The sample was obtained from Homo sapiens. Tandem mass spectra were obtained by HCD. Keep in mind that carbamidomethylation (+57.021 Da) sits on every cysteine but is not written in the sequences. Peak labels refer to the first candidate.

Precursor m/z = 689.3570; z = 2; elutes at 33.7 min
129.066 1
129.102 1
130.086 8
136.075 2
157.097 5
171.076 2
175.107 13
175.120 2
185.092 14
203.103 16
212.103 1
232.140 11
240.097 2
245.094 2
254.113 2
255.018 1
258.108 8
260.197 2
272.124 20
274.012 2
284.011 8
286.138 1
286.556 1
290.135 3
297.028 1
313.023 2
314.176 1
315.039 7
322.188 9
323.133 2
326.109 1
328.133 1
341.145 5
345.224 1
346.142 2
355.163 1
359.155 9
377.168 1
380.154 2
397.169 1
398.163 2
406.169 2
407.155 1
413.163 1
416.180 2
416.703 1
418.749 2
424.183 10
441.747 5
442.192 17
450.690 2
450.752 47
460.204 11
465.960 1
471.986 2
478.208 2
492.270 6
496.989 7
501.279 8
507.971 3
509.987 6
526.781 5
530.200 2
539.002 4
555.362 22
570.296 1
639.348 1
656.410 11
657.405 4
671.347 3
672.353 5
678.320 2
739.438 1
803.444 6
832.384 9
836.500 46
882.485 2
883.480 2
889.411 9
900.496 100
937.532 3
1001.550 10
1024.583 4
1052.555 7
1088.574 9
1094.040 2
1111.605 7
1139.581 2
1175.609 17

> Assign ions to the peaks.
y1 +R 175.120; y2 +G 232.140; y3 +L 345.224; y5 +PL 555.362; y6 +T 656.410; y7 +M[Oxidation] 803.444; y8 +P 900.496; y8^2 450.752; y9 +T 1001.550; y9^2 501.279; y10 +S 1088.574; y11 +S 1175.609; b2 +TT 203.103; b3 +S 290.135; b4 +S 377.168; b5 +T 478.208; y8-CH4SO 836.500; y8-H2O 882.485; y8-NH3 883.480; y8-H2O^2 441.747; y9-H2O^2 492.270; y10-CH4SO 1024.583; y11-CH4SO 1111.605; b2-H2O 185.092; b3-H2O 272.124; b4-H2O 359.155; b5-H2O 460.204; a2 175.107; int(PM[Oxidation]) 245.094; int(STP) 286.138; int(TPM[Oxidation]-H2O) 328.133; int(TPM[Oxidation]) 346.142

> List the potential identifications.
TTSSTPM[Oxidation]TPLLGR (prob. 99%)

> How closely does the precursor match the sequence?
Since the calculated m/z is 689.3558, the error works out to +1.8 ppm.

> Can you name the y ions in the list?
y1, y2, y3, y5, y6, y7, y8, y9, y10 and y11.